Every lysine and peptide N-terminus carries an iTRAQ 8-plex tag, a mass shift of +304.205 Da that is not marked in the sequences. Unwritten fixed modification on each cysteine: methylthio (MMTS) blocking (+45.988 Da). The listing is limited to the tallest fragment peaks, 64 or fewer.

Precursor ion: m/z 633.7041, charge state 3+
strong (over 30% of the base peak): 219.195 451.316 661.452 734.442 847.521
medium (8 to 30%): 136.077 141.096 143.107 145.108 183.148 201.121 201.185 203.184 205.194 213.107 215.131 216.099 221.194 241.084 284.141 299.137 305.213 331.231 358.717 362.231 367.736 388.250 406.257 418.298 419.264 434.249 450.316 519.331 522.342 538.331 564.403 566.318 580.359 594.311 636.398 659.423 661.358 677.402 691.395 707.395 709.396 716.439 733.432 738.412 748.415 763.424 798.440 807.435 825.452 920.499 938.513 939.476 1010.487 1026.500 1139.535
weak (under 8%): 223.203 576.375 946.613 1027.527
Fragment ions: 451.316: y_1 +K, 564.403: y_2 +L, 661.452: y_3 +P, 331.231: y_3(2+), 733.432: y_10(2+), 434.249: b_1 +E, 748.415: b_4 +NLS, 1026.500: b_6 +YD, 406.257: a_1, 136.077: Imm-Y, 305.213: intact tag
Sequence: ENLSYDLVPLK
Confidence: high, 99%
Molecular formula: C73[13C]14H143N19[15N]2O25
Monoisotopic mass: 1898.0974 Da
Explained intensity: 30%
Cleavages seen: 6 of 10
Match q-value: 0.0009
Neutral mass: 1898.090 Da
Residues the ladder does not order: N2-S4, Y5-D6, L7-V8

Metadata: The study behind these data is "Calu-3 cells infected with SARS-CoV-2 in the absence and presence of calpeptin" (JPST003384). Sample origin: Homo sapiens. Recorded for this sample: strain: Calu-3; material: cells. Cleavage enzyme: trypsin. Instrument | TripleTOF 5600.